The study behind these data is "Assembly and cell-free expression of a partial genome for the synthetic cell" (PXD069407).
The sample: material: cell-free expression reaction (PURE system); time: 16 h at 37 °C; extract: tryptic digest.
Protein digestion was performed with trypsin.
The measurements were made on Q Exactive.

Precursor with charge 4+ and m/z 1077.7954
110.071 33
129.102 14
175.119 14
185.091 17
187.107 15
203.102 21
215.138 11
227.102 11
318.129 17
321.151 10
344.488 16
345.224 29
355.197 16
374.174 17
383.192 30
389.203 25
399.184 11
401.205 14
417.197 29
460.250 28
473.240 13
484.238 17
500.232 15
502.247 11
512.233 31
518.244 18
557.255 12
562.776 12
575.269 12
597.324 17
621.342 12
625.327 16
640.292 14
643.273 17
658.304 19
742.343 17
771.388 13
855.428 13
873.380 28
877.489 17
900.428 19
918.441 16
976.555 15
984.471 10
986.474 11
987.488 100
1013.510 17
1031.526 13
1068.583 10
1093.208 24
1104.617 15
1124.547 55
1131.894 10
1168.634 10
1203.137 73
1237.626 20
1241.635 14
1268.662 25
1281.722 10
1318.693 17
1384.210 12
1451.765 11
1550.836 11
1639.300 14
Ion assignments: 175.119 (y1 +R) | 345.224 (y3 +GL) | 460.250 (y4 +D) | 987.488 (y9) | 1124.547 (y10 +H) | 562.776 (y10²⁺) | 1237.626 (y11 +I) | 1451.765 (y13 +TL) | 1550.836 (y14 +V) | 1068.583 (y19²⁺) | 1203.137 (y22²⁺ +PGD) | 1268.662 (y23²⁺ +M) | 1093.208 (y30³⁺) | 203.102 (b2 +TT) | 318.129 (b3 +D) | 417.197 (b4 +V) | 518.244 (b5 +T) | 575.269 (b6 +G) | 918.441 (b9 +TIE) | 1031.526 (b10 +L) | 185.091 (b2-H2O) | 399.184 (b4-H2O) | 500.232 (b5-H2O) | 557.255 (b6-H2O) | 658.304 (b7-H2O) | 771.388 (b8-H2O) | 900.428 (b9-H2O) | 1013.510 (b10-H2O) | 389.203 (a4) | 215.138 (internal TI) | 227.102 (internal PE) | 383.192 (internal PEGV) | 401.205 (internal GTIE) | 512.233 (internal PEGVE) | 625.327 (internal PGDNIK) | 643.273 (internal PEGVEM) | 110.071 (immonium H)
Hits: {"TTDVTGTIELPEGVEMVMPGDNIKMVVTLIHPIAMDDGLR": "highly likely"}
Mods: none | Formula: C186H311N47O61S4 | Precursor mass error: -0.8 ppm | Backbone bonds with an ion: 18 of 39 | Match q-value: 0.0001 | Protein: Elongation factor Tu (tufA, P0A6N3) | Position in protein: 335-374